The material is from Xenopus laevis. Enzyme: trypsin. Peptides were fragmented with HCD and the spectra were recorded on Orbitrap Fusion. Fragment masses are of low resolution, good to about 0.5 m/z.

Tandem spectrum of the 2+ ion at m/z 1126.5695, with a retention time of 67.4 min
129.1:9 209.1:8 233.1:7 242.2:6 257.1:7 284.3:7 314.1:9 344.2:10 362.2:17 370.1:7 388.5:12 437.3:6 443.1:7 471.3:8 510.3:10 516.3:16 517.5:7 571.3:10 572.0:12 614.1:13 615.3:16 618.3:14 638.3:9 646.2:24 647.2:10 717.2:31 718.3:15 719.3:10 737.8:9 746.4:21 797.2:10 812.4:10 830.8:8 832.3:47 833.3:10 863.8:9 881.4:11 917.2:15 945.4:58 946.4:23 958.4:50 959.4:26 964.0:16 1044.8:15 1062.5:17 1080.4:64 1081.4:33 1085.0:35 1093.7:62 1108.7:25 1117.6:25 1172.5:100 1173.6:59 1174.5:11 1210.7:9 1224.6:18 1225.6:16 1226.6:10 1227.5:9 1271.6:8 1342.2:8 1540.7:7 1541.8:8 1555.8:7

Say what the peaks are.
a2 at 233.1 | y2-H2O at 242.2 | b3-H2O at 344.2 | b3 at 362.2 | y3-H2O at 370.1 | y4 at 516.3 | a5 at 618.3 | b5 at 646.2 | b5 13C at 647.2 | b6 at 717.2 | b6 13C at 718.3 | y6 at 746.4 | b7 at 832.3 | b7 13C at 833.3 | b8 at 945.4 | b8 13C at 946.4 | y8 at 958.4 | y8 13C at 959.4 | b9 at 1080.4 | b9 13C at 1081.4 | precursor-H2O²⁺ at 1117.6 | y10 at 1172.5 | y10 13C at 1173.6

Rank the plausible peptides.
LFTFHADIC(diox)TLPDTEKQIK
Confidence: 90%
Also possible: none close

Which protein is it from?
Albumin (ALB, P02769, Bos taurus), residues 529 to 547.

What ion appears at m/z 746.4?
You are looking at y6 at m/z 746.4, which corresponds to the last 6 residues (TEKQIK), charge 1+.